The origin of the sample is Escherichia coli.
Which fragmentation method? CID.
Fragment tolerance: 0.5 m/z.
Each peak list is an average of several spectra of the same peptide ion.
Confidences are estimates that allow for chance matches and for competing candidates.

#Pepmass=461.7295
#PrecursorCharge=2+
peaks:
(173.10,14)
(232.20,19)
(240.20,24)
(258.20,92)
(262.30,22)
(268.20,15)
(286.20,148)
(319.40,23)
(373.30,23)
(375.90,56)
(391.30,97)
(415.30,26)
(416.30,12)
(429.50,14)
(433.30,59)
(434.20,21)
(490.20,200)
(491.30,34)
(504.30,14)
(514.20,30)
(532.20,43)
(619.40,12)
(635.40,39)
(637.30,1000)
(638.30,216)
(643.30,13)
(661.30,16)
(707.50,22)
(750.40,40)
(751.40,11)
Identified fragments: 262.30 -> y2 +DK, 391.30 -> y3 +E, 490.20 -> y4 +V, 637.30 -> y5 +F, 319.40 -> y5^2, 750.40 -> y6 +I, 375.90 -> y6^2, 286.20 -> b3 +DGI, 433.30 -> b4 +F, 532.20 -> b5 +V, 661.30 -> b6 +E, 373.30 -> y3-H2O, 415.30 -> b4-H2O, 514.20 -> b5-H2O, 258.20 -> a3, 434.20 -> b4 isotope, 491.30 -> y4 isotope, 638.30 -> y5 isotope, 751.40 -> y6 isotope
Top hit: DGIFVEDK (99%)
Mods: none | Elemental formula: C41H63N9O15 | Calculated monoisotopic mass: 921.4444 Da | Species: Escherichia coli | Order taken from the database: D1-G2, D7-K8